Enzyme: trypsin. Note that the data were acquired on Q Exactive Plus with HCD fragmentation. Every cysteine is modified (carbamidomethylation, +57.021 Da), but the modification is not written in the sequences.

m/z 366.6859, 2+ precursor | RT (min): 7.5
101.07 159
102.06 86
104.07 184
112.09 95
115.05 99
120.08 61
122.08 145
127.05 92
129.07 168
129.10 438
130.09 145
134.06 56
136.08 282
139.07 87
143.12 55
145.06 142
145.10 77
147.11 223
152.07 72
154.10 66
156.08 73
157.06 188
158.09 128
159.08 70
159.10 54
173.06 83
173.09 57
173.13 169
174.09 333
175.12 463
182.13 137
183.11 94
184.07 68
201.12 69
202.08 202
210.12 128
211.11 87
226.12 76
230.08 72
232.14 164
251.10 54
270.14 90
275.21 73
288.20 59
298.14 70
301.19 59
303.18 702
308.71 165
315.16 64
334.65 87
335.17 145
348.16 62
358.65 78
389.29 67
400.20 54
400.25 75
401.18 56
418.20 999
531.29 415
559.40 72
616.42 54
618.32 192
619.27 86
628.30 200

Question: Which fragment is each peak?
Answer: 175.12 is y1 +R, 232.14 is y2 +G, 303.18 is y3 +A, 418.20 is y4 +D, 531.29 is y5 +L, 618.32 is y6 +S, 202.08 is b2 +NS, 315.16 is b3 +L, 158.09 is y1-NH3, 400.20 is y4-H2O, 401.18 is y4-NH3, 184.07 is b2-H2O, 298.14 is b3-NH3, 174.09 is a2, 101.07 is internal AG-CO, 129.07 is internal AG, 173.13 is internal SL-CO, 183.11 is internal SL-H2O, 201.12 is internal SL, 112.09 is R-NH3 immonium

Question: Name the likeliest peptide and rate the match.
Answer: NSLDAGR
Reliability: 0.99
Runners-up: none